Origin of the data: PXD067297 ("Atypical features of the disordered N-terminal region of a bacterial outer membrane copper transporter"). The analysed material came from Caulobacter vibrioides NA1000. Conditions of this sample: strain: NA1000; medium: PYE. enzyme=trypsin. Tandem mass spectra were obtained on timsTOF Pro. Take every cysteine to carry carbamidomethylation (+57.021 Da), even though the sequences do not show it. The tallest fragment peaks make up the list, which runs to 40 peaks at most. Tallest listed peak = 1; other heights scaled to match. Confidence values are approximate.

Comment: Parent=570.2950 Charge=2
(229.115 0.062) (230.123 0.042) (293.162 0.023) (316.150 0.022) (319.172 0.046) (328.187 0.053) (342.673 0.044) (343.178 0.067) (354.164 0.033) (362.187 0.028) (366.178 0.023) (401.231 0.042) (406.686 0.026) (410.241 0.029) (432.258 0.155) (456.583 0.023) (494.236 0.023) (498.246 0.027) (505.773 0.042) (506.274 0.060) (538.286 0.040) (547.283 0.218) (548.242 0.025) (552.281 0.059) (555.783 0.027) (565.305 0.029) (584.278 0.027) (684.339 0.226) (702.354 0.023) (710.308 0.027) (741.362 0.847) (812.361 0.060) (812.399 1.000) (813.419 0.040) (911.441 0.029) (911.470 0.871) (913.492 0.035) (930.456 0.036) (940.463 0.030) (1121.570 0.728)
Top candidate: EVVAGHDLSGR
Certainty: 99%
Modifications: none; Elemental formula: C47H78N16O17; Calculated monoisotopic mass: 1138.5731 Da; Bonds covered: 8 of 10; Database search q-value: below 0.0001; Source protein: Probable oxidoreductase (CCNA_00403, A0A0H3C6R5); Residues: 17-27; Organism: Caulobacter vibrioides; Measured neutral mass: 1138.575 Da
Matched peaks:
812.399,y8
911.470,y9
741.362,y7
684.339,y6
547.283,y5
432.258,y4
229.115,b2
328.187,b3
319.172,y3
342.673,y6²⁺
505.773,y10²⁺
362.187,y7-H2O²⁺
366.178,int. HDL
316.150,int. DLS